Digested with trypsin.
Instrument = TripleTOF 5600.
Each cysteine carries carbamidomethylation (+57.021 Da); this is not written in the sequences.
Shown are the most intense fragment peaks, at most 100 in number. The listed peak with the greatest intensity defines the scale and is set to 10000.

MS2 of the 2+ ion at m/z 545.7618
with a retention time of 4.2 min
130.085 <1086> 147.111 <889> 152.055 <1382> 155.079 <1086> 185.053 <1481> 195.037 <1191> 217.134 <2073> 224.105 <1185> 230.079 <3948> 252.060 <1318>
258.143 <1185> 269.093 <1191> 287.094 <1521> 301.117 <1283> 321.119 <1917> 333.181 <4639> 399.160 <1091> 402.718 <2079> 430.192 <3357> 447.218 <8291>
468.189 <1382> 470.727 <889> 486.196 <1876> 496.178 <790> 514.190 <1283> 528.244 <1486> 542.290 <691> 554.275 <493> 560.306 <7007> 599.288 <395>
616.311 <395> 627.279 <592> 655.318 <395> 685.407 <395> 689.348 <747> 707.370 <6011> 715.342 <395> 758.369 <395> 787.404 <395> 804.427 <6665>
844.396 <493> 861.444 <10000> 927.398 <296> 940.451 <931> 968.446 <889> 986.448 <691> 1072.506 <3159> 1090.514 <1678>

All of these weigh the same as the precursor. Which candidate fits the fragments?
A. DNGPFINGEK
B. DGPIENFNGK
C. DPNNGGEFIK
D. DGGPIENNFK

A
Series b and y, matched ions: 10 for A, 1 for B, 1 for C and 3 for D.

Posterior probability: 0.99
Annotation: 130.085 = y1-17, 147.111 = y1, 230.079 = b2, 258.143 = y2-18, 269.093 = b3-18, 287.094 = b3, 301.117 = int(NGE), 333.181 = y3, 402.718 = y7(2+), 430.192 = y4-17, 447.218 = y4, 514.190 = b5-17, 542.290 = y5-18, 560.306 = y5, 627.279 = b6-17, 707.370 = y6, 787.404 = y7-17, 804.427 = y7, 861.444 = y8, 927.398 = b9-17, 1090.514 = prec